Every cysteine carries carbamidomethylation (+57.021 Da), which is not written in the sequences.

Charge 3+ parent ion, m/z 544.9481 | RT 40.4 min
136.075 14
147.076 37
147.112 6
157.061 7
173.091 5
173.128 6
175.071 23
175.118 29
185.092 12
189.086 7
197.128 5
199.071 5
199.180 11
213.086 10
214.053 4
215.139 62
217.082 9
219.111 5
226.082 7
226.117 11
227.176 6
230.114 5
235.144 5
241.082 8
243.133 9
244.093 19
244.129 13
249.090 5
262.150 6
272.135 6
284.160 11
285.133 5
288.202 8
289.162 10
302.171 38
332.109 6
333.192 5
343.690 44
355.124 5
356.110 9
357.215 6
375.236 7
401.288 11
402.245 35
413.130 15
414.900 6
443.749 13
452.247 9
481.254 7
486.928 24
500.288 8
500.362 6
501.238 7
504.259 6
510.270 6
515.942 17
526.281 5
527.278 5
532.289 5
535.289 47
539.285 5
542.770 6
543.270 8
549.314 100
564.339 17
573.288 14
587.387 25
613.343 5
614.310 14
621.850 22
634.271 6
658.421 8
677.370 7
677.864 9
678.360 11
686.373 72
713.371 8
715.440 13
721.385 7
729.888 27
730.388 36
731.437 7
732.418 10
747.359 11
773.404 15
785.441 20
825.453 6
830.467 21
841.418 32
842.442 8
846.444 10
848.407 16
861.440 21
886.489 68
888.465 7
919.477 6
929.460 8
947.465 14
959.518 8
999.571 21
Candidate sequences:
  SSSEDKITVHFINR, probability 0.99
PTMs: none
Chemical formula: C70H113N21O24
Theoretical neutral mass: 1631.8267 Da
Precursor mass error: -2.6 ppm
Explained intensity: 61%
Cleavages seen: 12 of 13
Protein: Adrenodoxin, mitochondrial (FDX1, P10109)
Protein positions: 61-74
Organism: Homo sapiens
Order taken from the database: S3-E4
Marked peaks: 147.076 = a2 | 157.061 = b2-H2O | 175.071 = b2 | 175.118 = y1 | 189.086 = internal SE-CO | 197.128 = internal IT-H2O | 199.071 = internal SE-H2O | 215.139 = internal IT | 217.082 = internal SE | 244.093 = b3-H2O | 244.129 = internal DK | 272.135 = y2-NH3 | 285.133 = internal HF | 289.162 = y2 | 332.109 = internal SED | 343.690 = y5++ | 357.215 = internal DKI | 402.245 = y3 | 443.749 = y7++ | 486.928 = y12+++ | 500.288 = y8++ | 515.942 = y13+++ | 532.289 = y4-NH3 | 542.770 = b10++ | 543.270 = b10++ isotope | 549.314 = y4 | 564.339 = y9++ | 613.343 = y10-NH3++ | 621.850 = y10++ | 634.271 = b6 | 677.370 = y11-H2O++ | 677.864 = y11-NH3++ | 678.360 = y11-NH3++ isotope | 686.373 = y5 | 729.888 = y12++ | 730.388 = y12++ isotope | 747.359 = b7 | 773.404 = y13++ | 785.441 = y6 | 848.407 = b8 | 886.489 = y7 | 919.477 = a9 | 929.460 = b9-H2O | 947.465 = b9 | 999.571 = y8

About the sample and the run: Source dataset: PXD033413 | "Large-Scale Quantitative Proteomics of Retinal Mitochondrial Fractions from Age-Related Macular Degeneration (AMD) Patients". Sample from Homo sapiens. Experimental condition: material: retinal pigment epithelium, organelle-enriched fraction; clinical group: early AMD (Minnesota Grading System stage 2). The sample was digested using trypsin. The mass spectrometer used for acquisition was Orbitrap Fusion Lumos.